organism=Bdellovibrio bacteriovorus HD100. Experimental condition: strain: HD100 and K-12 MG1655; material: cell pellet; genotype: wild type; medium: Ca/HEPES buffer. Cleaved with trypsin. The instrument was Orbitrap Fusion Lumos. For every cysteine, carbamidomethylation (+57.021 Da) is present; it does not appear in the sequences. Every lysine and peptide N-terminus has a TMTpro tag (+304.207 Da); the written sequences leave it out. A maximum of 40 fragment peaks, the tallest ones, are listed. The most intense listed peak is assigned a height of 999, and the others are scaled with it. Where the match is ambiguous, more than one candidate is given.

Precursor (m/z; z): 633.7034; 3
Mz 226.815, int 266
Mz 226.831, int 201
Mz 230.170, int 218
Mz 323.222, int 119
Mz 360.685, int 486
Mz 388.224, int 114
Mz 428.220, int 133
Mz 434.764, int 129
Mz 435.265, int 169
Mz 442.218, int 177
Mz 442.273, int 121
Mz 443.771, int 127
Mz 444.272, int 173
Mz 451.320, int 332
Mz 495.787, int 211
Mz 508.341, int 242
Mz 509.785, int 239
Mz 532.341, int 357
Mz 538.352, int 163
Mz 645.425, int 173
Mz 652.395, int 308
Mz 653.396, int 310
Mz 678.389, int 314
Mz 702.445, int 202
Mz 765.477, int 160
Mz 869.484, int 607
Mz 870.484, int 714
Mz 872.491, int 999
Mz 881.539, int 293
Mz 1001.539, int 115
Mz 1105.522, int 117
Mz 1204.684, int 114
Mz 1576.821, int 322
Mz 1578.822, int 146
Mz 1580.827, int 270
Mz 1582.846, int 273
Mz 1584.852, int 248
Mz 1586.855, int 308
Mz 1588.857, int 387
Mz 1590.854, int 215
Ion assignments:
y1: 451.320
y2: 508.341
y5: 881.539
y8: 1204.684
b6++: 509.785
b3-NH3: 678.389
b4-NH3++: 388.224
b5-NH3: 872.491
b6-NH3: 1001.539
Peptide matches:
1. SFRPPEPYLGK - 90%
Elemental formula: C77[13C]14H141N17[15N]4O22 | Theoretical neutral mass: 1898.0911 Da | Error: -1.4 ppm | Intensity explained: 26% | Bond coverage: 4 of 10 | From protein: Large ribosomal subunit protein uL6 (rplF, Q6MJ27) | Protein positions: 151-161 | Order not fixed by the main ion series: S1-R3, P4-E6, P7-L9